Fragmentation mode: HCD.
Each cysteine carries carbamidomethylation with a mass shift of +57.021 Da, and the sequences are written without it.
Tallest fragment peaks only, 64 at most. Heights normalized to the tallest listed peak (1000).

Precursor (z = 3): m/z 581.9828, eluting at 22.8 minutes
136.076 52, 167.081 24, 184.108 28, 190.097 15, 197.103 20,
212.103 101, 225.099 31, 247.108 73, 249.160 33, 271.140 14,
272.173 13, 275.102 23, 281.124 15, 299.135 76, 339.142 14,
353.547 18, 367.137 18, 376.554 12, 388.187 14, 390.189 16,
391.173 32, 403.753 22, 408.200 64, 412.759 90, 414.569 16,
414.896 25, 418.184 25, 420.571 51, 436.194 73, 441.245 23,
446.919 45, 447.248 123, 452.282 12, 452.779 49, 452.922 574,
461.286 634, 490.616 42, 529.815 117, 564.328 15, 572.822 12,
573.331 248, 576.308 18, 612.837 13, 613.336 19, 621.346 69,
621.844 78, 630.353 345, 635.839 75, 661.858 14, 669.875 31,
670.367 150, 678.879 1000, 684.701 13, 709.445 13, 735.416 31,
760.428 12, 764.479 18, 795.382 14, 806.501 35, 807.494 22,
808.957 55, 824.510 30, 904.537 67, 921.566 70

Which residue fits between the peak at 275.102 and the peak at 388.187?
With a residue mass of 113.084, leucine or isoleucine (L/I) matches the gap of 113.085.

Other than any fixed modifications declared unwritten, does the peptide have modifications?
Yes. Present: cyclisation to pyroglutamate on the N-terminus.

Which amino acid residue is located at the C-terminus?
Proline, P.

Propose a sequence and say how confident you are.
(-17.03)-QYLPNSHPPTVVRRP (prob. 99%)

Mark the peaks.
  136.076 imm Y
  184.108 int. PN-28
  197.103 int. SH-28
  212.103 int. PN
  225.099 int. SH
  247.108 a2
  272.173 y2
  275.102 b2
  281.124 int. PNS-18
  299.135 int. PNS
  339.142 int. NSH
  388.187 b3
  403.753 y7-18^2
  412.759 y7^2
  436.194 int. PNSH
  452.282 y8-18^2
  452.922 y12^3
  461.286 y8^2
  490.616 y13^3
  529.815 y9^2
  564.328 y10-18^2
  573.331 y10^2
  576.308 p-17^3
  621.346 y11-18^2
  621.844 y11-17^2
  630.353 y11^2
  669.875 y12-18^2
  670.367 y12-17^2
  678.879 y12^2
  709.445 y6-18
  735.416 y13^2
  806.501 y7-18
  824.510 y7
  904.537 y8-17
  921.566 y8